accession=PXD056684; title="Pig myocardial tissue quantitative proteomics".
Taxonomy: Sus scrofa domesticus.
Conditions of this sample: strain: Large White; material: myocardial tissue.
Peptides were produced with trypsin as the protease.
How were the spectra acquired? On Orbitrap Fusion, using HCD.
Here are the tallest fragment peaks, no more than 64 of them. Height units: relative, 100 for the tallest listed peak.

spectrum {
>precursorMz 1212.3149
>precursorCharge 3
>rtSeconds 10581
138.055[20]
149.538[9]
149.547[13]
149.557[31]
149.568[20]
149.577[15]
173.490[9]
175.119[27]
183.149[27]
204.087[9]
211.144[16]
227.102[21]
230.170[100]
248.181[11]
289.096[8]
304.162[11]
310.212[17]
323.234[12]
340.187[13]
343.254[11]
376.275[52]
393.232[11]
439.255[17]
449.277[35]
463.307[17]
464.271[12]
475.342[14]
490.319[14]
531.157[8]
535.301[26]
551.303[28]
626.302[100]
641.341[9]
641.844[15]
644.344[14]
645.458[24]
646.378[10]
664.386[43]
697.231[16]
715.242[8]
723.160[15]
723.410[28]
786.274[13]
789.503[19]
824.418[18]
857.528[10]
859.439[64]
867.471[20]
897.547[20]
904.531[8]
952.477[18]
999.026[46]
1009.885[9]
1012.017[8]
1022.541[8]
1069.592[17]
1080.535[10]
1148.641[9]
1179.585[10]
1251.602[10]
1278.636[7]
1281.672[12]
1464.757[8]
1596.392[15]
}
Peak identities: [(175.119, "y(1)"), (645.458, "y(3)"), (323.234, "y(3)^2"), (897.547, "y(5)"), (449.277, "y(5)^2"), (1069.592, "y(7)"), (535.301, "y(7)^2"), (1281.672, "y(9)"), (641.341, "y(9)^2"), (867.471, "y(13)^2"), (393.232, "b(1)"), (464.271, "b(2)"), (551.303, "b(3)"), (664.386, "b(4)"), (824.418, "b(5)"), (952.477, "b(6)"), (1080.535, "b(7)"), (1251.602, "b(9)"), (646.378, "b(4)-H2O"), (310.212, "internal-IVP"), (340.187, "internal-PEI"), (439.255, "internal-PIVE"), (230.170, "cleaved tag")]
Hits:
- (tmt)-YASIC(cam)QQNGIVPIVEPEILPDGDHDLK(tmt)R (high)
Molecular formula: C155[13C]8H262N40[15N]2O49S
Precursor mass error: -0.1 ppm
Cleavages seen: 14 of 27
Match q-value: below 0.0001
Stretches of unproven order: N8-G9, I10-E15, P16-L19, P20-D21, G22-D23, H24-D25, L26-K27